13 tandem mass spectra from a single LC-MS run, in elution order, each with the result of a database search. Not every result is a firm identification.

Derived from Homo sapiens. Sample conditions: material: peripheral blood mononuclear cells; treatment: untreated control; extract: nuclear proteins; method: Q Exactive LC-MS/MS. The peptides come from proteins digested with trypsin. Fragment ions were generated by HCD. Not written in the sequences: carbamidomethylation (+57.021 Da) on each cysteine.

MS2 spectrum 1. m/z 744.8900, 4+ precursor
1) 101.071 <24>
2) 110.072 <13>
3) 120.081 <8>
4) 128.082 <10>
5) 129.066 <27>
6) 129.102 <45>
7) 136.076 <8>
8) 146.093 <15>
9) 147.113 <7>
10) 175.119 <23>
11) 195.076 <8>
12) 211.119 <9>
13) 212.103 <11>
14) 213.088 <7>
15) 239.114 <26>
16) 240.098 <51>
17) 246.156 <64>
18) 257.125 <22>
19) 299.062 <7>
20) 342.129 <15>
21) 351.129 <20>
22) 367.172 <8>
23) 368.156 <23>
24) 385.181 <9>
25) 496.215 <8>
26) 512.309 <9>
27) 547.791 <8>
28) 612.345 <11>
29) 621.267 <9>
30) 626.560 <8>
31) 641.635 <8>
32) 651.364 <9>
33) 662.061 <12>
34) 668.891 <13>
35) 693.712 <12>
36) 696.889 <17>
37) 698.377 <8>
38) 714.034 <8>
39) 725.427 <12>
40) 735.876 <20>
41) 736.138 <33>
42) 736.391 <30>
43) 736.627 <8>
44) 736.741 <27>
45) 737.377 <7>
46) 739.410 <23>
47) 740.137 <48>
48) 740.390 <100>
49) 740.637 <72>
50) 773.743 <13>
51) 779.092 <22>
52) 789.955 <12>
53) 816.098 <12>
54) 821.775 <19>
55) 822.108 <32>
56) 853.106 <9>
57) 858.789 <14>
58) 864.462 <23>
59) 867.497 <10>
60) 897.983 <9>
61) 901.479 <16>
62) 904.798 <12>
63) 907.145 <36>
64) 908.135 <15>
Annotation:
mz,ion
740.390,parent-NH3++++
740.637,parent-NH3++++ M+1
246.156,y2
240.098,b2-NH3
740.137,parent-H2O++++
907.145,y23+++
822.108,y21+++ M+1
736.391,y19+++
239.114,b2-H2O
101.071,a1
368.156,b3-NH3
175.119,y1
739.410,y7
864.462,y22+++
257.125,b2
779.092,y20+++
821.775,y21+++
668.891,y12++
789.955,y14++
693.712,y18+++
725.427,y13++
612.345,y11++
867.497,y8
897.983,y16++
512.309,y9++
385.181,b3
367.172,b3-H2O
496.215,b4-NH3
ID: QQQQQQQQRSEELLAERKPGPLEAR as its M+1 isotope - moderate
Measured neutral mass: 2975.531 Da (M+1 peak)

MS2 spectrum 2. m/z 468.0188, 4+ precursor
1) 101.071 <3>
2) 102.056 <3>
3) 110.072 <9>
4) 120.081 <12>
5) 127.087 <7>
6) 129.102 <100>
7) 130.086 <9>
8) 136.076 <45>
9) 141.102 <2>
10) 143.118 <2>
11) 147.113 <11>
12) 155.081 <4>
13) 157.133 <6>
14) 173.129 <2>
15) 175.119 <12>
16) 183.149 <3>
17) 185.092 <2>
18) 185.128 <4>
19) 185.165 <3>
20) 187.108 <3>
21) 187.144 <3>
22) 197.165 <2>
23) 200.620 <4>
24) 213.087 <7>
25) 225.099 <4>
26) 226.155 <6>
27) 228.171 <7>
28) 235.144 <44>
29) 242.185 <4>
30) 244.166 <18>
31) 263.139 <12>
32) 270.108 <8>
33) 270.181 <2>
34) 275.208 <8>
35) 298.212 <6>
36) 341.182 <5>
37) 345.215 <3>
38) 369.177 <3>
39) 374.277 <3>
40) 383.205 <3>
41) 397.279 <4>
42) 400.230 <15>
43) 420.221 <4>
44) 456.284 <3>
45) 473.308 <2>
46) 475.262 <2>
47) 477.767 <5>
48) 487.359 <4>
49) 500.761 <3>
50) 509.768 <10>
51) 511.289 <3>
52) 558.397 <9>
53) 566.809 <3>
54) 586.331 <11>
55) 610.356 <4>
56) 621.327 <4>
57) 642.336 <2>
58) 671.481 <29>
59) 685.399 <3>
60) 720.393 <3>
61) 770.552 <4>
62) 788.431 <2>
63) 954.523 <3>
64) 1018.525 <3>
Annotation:
mz,ion
129.102,y1-H2O
244.166,y2
147.113,y1
509.768,y9++
130.086,y1-NH3
226.155,y2-H2O
477.767,y9-CH4SO++
610.356,b6
242.185,b2
345.215,y3
954.523,y9-CH4SO
1018.525,y9
500.761,y9-H2O++
511.289,b5
456.284,y4-NH3
788.431,y7-H2O
141.102,b3-H2O++
473.308,y4
ID: LKGPDVKLPDM(+15.99)SVKTPK - high
Mods: oxidation on M11
Calculated mass: 1868.0441 Da
Share of listed intensity explained: 36%
Measured neutral mass: 1868.046 Da

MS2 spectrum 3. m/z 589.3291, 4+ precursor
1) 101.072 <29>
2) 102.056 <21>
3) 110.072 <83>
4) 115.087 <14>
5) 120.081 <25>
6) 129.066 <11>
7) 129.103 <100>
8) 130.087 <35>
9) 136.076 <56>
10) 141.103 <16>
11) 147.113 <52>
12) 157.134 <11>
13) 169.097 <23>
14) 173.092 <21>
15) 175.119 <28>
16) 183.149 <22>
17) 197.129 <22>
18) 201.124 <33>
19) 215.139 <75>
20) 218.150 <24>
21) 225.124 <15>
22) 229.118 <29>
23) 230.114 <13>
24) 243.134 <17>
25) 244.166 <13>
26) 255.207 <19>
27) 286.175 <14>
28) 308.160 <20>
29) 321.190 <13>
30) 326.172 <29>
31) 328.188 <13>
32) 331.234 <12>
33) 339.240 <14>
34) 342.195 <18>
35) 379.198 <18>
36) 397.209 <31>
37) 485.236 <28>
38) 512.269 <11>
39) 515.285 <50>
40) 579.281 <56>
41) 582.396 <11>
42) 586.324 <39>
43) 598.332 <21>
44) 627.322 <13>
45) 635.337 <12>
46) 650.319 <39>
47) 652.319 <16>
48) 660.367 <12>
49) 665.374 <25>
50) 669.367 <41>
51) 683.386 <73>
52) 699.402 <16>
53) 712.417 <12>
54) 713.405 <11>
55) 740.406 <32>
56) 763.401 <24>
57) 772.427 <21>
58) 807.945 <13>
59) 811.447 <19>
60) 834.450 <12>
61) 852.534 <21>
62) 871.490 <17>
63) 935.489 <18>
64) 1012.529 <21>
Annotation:
mz,ion
129.103,y1-H2O
147.113,y1
515.285,y13+++
669.367,b6
586.324,y16+++
130.087,y1-NH3
201.124,y2-NH3
740.406,b7
101.072,imm Q
218.150,y2
1012.529,b18++
102.056,imm E
598.332,b5
772.427,y13++
811.447,b8
225.124,b2-NH3
807.945,y14++
331.234,y3
834.450,y15-H2O++
512.269,b10-NH3++
ID: LQREAAAATQKRQELEAELAK - high
Mods: none
Calculated mass: 2353.2714 Da
Share of listed intensity explained: 36%
Measured neutral mass: 2353.287 Da

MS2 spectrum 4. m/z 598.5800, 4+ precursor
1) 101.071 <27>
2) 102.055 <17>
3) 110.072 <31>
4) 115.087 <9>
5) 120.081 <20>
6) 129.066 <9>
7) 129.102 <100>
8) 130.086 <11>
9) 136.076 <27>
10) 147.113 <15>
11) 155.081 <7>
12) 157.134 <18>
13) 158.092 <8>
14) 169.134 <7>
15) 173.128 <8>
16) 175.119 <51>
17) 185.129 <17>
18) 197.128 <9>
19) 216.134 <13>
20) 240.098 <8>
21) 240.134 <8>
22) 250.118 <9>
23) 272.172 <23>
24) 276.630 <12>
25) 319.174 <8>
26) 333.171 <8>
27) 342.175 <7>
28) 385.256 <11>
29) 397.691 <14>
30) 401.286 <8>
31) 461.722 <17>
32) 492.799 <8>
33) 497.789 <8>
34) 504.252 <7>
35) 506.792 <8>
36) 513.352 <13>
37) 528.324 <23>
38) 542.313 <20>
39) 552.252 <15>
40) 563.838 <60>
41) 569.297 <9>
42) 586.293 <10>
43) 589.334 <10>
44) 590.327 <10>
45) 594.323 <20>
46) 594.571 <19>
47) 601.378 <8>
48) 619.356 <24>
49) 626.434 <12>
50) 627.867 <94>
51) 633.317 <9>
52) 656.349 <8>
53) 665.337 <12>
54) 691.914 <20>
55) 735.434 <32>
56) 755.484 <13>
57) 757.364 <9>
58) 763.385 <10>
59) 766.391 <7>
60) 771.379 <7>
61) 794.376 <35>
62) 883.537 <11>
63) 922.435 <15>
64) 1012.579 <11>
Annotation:
mz,ion
627.867,y12++
563.838,y11++
175.119,y1
794.376,b6
735.434,y14++
110.072,imm H
101.071,imm Q
619.356,y12-NH3++
528.324,y10++
691.914,y13++
594.323,parent-NH3++++
594.571,parent-NH3++++ M+1
102.055,imm E
461.722,b7++
552.252,b4
922.435,b7
397.691,b6++
216.134,internal-SK
276.630,b4++
665.337,b5
129.066,internal-AG
633.317,b10++
569.297,b9++
601.378,y5
333.171,b5++
401.286,y3
158.092,y1-NH3
492.799,y9++
ID: HREELEQSKQAAGGLRAELLR - very high
Mods: none
Calculated mass: 2390.2779 Da
Share of listed intensity explained: 56%
Measured neutral mass: 2390.291 Da

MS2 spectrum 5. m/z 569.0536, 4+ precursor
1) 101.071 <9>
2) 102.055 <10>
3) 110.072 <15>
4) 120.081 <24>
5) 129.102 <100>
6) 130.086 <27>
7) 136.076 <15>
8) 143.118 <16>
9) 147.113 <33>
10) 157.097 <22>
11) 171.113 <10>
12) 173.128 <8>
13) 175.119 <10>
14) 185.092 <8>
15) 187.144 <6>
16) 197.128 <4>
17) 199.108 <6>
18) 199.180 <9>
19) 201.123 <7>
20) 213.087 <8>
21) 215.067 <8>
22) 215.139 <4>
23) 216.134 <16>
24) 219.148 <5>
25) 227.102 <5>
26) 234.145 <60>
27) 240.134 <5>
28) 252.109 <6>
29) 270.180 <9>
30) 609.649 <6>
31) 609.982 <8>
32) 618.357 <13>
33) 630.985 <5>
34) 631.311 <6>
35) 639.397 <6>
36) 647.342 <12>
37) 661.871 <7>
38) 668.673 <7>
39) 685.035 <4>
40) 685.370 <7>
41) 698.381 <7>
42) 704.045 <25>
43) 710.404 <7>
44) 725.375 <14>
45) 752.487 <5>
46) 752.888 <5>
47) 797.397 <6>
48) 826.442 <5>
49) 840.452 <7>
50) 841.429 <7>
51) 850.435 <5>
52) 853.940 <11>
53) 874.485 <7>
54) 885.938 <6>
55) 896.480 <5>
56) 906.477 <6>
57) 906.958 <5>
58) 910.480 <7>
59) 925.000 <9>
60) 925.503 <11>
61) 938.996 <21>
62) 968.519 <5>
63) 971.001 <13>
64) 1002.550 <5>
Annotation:
mz,ion
129.102,a2
234.145,y2
147.113,y1
130.086,y1-NH3
157.097,b2
143.118,internal-GL-CO
216.134,y2-H2O
725.375,y18+++
925.503,b8
171.113,internal-GL
102.055,imm E
270.180,b3
101.071,imm Q
874.485,y7
668.673,y16+++
1002.550,y8
826.442,b14-NH3++
630.985,y15+++
ID: VGLLQREEM(+15.99)QAQLRELESK - very high
Mods: oxidation on M9
Calculated mass: 2272.1845 Da
Share of listed intensity explained: 49%
Measured neutral mass: 2272.185 Da

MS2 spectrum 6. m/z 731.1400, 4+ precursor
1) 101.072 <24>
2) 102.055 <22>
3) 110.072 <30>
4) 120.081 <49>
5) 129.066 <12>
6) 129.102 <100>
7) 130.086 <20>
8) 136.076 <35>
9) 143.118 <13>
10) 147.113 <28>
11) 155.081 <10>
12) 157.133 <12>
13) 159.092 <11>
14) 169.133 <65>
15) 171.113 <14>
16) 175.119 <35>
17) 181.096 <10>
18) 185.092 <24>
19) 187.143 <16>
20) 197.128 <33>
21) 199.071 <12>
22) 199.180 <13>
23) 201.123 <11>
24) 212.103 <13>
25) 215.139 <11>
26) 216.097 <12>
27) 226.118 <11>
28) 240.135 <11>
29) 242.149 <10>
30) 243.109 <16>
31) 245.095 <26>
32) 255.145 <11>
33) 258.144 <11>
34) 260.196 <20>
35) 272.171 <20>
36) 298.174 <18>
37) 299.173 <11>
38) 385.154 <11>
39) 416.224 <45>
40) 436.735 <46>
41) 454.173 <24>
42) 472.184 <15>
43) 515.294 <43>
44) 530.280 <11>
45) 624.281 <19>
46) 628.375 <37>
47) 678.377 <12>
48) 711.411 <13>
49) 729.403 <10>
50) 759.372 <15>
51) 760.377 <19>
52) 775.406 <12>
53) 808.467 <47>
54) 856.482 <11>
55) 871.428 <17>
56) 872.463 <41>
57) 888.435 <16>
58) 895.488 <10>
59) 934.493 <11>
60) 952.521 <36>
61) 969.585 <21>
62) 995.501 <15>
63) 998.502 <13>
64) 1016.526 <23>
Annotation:
mz,ion
169.133,a2
808.467,y8-CH4SO
436.735,y8++
416.224,y4
515.294,y5
872.463,y8
628.375,y6
952.521,y10-CH4SO
175.119,y1
197.128,b2
1016.526,y10
272.171,y2
298.174,b3
998.502,y10-H2O
711.411,y7-CH4SO
678.377,b13-H2O++
775.406,y7
255.145,y2-NH3
240.135,internal-SGL-H2O
856.482,b8
258.144,internal-SGL
729.403,b14-NH3++
ID: PVTVTRTTITTTTTSSSGLGSPM(+15.99)IVGSPR - high
Mods: oxidation on M23
Calculated mass: 2920.5176 Da
Share of listed intensity explained: 43%
Measured neutral mass: 2920.531 Da

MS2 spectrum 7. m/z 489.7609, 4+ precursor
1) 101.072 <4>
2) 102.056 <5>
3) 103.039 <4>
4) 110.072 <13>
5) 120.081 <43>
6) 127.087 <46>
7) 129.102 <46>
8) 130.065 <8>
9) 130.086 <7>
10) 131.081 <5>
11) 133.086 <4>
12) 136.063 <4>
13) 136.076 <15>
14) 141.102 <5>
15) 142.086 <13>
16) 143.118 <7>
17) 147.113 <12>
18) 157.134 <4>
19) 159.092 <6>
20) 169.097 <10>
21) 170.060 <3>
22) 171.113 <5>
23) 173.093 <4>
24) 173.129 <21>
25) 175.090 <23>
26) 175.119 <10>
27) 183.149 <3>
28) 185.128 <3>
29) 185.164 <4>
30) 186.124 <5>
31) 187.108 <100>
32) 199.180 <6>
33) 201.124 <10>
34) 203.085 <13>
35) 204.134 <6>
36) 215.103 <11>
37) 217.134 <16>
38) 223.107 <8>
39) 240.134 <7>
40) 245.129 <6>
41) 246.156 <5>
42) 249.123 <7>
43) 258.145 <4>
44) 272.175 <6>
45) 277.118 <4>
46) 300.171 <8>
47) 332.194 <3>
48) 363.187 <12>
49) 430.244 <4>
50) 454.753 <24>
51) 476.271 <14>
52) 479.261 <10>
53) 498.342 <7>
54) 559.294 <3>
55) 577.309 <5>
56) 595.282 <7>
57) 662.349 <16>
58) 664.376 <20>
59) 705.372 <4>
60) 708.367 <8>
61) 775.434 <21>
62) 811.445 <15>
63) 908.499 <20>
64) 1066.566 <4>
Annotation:
mz,ion
187.108,a2
129.102,y1-H2O
120.081,imm F
454.753,y8++
664.376,y6
908.499,y8
811.445,y7
147.113,y1
215.103,b2
479.261,y4
130.086,y1-NH3
240.134,y4++
204.134,y2
577.309,internal-PFGKF
186.124,y2-H2O
102.056,imm E
258.145,internal-VSA
1066.566,y10
430.244,internal-PFGK
101.072,imm Q
705.372,internal-PFGKFQ
332.194,y3
ID: DVFEKATVSAPFGKFQGK - very high
Mods: none
Calculated mass: 1955.0153 Da
Share of listed intensity explained: 48%
Measured neutral mass: 1955.014 Da

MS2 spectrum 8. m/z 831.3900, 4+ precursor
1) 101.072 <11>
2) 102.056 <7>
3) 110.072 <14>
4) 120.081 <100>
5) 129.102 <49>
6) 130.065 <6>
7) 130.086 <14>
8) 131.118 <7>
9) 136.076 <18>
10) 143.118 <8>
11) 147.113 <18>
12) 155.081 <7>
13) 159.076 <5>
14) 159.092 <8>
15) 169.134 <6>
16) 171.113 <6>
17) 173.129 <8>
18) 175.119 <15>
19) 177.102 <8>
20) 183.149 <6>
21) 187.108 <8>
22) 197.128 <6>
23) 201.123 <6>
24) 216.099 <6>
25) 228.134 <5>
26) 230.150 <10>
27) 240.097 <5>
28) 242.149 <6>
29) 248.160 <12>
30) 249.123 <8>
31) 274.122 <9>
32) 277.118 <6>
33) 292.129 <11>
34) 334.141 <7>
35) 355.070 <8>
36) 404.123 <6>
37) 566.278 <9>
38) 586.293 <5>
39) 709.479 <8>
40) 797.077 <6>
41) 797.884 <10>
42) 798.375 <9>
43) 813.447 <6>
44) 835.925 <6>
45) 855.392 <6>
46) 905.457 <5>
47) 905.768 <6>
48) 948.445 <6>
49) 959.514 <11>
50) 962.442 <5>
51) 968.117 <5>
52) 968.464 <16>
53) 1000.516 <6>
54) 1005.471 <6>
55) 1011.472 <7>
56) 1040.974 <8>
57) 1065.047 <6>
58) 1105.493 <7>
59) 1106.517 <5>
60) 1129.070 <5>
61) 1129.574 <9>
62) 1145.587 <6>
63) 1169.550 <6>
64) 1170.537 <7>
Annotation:
mz,ion
120.081,imm F
129.102,y1-H2O
147.113,y1
130.086,y1-NH3
248.160,y2
101.072,imm Q
292.129,b3
230.150,y2-H2O
797.884,y14++
274.122,b3-H2O
798.375,b14-H2O++
159.092,imm W
1040.974,y18++
102.056,imm E
334.141,internal-GFE
1105.493,y19++
948.445,y16++
1169.550,y20++
855.392,y15++
968.117,y25+++
ID: SGFEGMFTKKEGQWDCSVCLVRNEASATK - high
Mods: only the fixed ones
Calculated mass: 3321.5217 Da
Share of listed intensity explained: 49%
Measured neutral mass: 3321.531 Da

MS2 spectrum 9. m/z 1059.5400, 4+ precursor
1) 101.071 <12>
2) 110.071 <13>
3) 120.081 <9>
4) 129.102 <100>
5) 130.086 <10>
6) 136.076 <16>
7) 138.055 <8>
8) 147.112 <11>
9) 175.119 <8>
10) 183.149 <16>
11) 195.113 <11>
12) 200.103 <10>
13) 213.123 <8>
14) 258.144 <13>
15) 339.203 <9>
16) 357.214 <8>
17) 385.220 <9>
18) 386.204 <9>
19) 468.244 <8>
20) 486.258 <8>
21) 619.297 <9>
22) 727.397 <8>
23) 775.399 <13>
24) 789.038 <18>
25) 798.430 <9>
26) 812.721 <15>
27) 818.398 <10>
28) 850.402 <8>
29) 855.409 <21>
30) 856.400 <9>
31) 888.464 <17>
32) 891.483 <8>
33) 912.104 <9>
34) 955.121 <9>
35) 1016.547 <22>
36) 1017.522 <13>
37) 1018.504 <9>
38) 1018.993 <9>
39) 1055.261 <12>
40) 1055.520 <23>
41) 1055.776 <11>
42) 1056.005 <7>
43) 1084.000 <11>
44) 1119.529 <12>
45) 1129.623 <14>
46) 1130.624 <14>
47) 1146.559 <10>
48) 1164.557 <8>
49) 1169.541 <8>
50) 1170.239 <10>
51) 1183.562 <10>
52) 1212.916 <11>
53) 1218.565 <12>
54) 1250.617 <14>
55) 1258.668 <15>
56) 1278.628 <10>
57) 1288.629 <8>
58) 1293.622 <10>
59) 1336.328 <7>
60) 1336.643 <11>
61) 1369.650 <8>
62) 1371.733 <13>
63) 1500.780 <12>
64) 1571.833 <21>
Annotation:
mz,ion
129.102,y1-H2O
1016.547,y8
855.409,b22+++
1571.833,y13
789.038,b20+++
812.721,b21+++
1258.668,y10
1130.624,y9 M+1
1129.623,y9
775.399,y6
1371.733,y11
110.071,imm H
258.144,y2-NH3
101.071,imm Q
1500.780,y12
1218.565,b21++
147.112,y1
130.086,y1-NH3
200.103,internal-QA
339.203,b3-H2O
385.220,y3-H2O
798.430,b7
386.204,y3-NH3
619.297,y5
955.121,b25+++
912.104,b24+++
1018.993,b17++
486.258,b4
727.397,b6
468.244,b4-H2O
891.483,y15-NH3++
1169.541,b10-NH3
357.214,b3
1336.328,y34+++
ID: KVEELQACVETARQEQHEAQAQVAELELQLRSEQQK as its M+1 isotope - high
Mods: only the fixed ones
Calculated mass: 4233.1084 Da
Share of listed intensity explained: 60%
Measured neutral mass: 4234.131 Da (M+1 peak)

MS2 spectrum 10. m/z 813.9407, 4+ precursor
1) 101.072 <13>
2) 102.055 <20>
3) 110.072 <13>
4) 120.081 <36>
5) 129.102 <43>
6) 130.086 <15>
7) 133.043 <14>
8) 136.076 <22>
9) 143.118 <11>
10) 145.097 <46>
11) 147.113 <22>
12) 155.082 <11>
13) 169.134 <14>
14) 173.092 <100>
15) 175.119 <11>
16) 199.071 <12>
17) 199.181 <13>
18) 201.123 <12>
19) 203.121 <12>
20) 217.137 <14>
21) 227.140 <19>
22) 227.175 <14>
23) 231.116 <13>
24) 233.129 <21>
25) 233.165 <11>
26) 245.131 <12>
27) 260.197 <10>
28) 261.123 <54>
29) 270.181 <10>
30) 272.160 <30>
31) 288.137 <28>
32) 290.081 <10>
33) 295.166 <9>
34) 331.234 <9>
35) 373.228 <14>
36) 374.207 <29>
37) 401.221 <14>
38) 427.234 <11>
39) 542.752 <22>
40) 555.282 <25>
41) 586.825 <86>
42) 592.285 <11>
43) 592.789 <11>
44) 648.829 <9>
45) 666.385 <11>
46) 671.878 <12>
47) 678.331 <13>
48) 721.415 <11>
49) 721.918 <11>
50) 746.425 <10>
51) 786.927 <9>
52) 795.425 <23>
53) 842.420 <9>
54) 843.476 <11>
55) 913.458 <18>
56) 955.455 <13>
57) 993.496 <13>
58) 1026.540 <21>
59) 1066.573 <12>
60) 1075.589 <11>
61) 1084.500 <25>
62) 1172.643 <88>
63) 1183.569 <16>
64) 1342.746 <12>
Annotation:
mz,ion
173.092,b2
1172.643,y11
586.825,y11++
145.097,a2
129.102,y1-H2O
272.160,b3
288.137,internal-MVG
147.113,y1
102.055,imm E
130.086,y1-NH3
133.043,imm C(cam)
227.175,internal-IL
217.137,internal-LM-CO
401.221,internal-LMVG
678.331,b12++
101.072,imm Q
199.181,internal-IL-CO
231.116,internal-MV
245.131,internal-LM
203.121,internal-MV-CO
1342.746,y13
671.878,y13++
1066.573,b10
721.918,y14++ M+1
666.385,internal-PPKTIE
721.415,y14++
843.476,y16++
155.082,b2-H2O
1075.589,y10
427.234,internal-PGSGK
290.081,internal-EC
746.425,y6
260.197,y2
270.181,internal-VGL
786.927,y15++
331.234,y3
ID: TAVPPKTIEECEVILMVGLPGSGKTQWALK - high
Mods: only the fixed ones
Calculated mass: 3251.7298 Da
Share of listed intensity explained: 61%
Measured neutral mass: 3251.734 Da

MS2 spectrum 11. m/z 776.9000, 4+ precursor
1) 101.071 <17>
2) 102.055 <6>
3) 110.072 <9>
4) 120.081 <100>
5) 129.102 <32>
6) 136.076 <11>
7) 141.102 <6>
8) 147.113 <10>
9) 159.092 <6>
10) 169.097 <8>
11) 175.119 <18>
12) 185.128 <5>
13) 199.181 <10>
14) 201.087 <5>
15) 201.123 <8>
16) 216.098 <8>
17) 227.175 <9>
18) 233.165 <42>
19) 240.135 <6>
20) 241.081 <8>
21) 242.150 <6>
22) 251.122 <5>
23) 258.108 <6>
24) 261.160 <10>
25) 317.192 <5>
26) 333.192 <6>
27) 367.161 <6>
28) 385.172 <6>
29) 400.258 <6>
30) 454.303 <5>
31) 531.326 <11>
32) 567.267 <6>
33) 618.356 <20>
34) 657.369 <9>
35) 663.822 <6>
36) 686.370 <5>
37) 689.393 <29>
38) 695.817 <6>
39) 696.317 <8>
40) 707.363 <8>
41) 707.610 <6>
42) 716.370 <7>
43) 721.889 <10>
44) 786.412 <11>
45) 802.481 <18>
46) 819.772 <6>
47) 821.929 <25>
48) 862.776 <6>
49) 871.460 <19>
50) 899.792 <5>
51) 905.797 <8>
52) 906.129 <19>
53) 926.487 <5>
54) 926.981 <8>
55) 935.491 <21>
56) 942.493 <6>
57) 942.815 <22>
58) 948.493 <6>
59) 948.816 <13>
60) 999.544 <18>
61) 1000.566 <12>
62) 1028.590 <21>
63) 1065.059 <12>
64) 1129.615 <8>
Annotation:
mz,ion
120.081,imm F
233.165,a2
821.929,y16++
935.491,y18++
906.129,y25+++ M+1
871.460,y17++
999.544,y19++
175.119,y1
101.071,imm Q
1065.059,y20++
786.412,y15++
261.160,b2
721.889,y14++
657.369,y13++
905.797,y25+++
201.123,internal-LS
926.981,y18-NH3++
716.370,y7
102.055,imm E
948.493,y26+++
862.776,y24+++
258.108,internal-QE
819.772,y23+++
242.150,internal-LQ
317.192,y3
201.087,internal-EA
926.487,y18-H2O++
ID: FLQEEAEKMKQVAEEAARLSVAAQEAAR as its M+1 isotope - moderate; FLQ(+0.98)EEAEKMKQVAEEAARLSVAAQEAAR - very low
Measured neutral mass: 3103.571 Da (M+1 peak)

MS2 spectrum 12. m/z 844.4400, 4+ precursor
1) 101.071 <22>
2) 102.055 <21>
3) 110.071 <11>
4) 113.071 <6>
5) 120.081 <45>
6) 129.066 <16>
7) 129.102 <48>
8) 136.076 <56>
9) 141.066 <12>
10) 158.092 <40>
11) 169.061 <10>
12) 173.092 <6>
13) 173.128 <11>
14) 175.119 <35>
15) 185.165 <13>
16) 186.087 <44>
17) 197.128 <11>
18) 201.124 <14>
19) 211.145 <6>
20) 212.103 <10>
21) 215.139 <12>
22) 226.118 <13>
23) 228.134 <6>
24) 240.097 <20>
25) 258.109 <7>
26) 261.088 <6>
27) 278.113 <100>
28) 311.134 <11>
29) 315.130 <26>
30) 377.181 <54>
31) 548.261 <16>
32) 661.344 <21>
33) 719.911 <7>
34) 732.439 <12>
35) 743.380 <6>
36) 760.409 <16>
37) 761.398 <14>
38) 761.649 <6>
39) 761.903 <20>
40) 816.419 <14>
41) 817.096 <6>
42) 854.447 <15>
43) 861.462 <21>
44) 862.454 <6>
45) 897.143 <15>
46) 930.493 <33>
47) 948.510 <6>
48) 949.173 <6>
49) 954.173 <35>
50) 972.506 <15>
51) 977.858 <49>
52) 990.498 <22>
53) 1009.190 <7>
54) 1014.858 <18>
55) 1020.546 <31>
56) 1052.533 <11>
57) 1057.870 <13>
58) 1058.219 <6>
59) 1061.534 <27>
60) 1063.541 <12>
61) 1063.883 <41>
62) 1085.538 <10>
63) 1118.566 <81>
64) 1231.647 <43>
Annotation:
mz,ion
136.076,imm Y
977.858,y24+++
186.087,b2
158.092,a2
954.173,y23+++
175.119,y1
930.493,y22+++
1020.546,y25+++
315.130,b3
101.071,imm Q
102.055,imm E
761.903,y11++ M+1
761.398,y11++
169.061,b2-NH3
862.454,b16++
ID: NAEQAATQLKVQLQEAERRWEEVQSYIR as its M+1 isotope - high
Mods: none
Calculated mass: 3372.7175 Da
Share of listed intensity explained: 33%
Measured neutral mass: 3373.731 Da (M+1 peak)

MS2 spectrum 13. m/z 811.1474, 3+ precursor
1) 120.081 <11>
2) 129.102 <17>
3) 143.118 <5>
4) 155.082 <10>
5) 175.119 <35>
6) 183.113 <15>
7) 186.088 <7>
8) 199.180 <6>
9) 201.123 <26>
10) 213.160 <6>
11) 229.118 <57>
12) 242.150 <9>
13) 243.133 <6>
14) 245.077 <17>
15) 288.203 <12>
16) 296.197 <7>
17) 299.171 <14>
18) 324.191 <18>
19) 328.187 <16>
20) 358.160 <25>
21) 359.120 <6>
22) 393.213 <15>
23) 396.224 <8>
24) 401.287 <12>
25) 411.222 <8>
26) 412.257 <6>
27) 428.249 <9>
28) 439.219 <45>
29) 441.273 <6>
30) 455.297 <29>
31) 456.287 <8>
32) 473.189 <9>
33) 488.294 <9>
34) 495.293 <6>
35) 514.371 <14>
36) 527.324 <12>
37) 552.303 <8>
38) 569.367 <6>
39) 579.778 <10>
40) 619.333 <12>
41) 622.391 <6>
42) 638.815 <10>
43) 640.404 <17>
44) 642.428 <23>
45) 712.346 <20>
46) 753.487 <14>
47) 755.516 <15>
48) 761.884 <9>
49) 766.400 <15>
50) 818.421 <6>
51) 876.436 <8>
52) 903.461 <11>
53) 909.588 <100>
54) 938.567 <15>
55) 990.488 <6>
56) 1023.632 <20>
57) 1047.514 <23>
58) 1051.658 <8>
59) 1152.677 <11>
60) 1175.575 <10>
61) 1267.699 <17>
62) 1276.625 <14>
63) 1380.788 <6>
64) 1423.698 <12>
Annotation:
mz,ion
909.588,y8
229.118,internal-ID
175.119,y1
455.297,y8++
201.123,internal-ID-CO
358.160,internal-IDE
642.428,y5
1023.632,y9
640.404,b6
1267.699,y11
245.077,internal-DE
328.187,internal-DVL
755.516,y6
938.567,b9
514.371,y4
299.171,internal-IQG
753.487,b7
401.287,y3
288.203,y2
527.324,b5
1152.677,y10
155.082,internal-PG
428.249,b4
242.150,internal-IQ
396.224,internal-PGLQ
411.222,b4-NH3
1051.658,b10
186.088,internal-QG
296.197,b3-NH3
441.273,b8++
622.391,b6-H2O
359.120,internal-DEN
412.257,internal-LIQG
213.160,internal-VL
1380.788,y12
ID: LAKDVLIQGLIDENPGLQLIIR - very high
Mods: none
Calculated mass: 2430.4210 Da
Share of listed intensity explained: 63%
Measured neutral mass: 2430.420 Da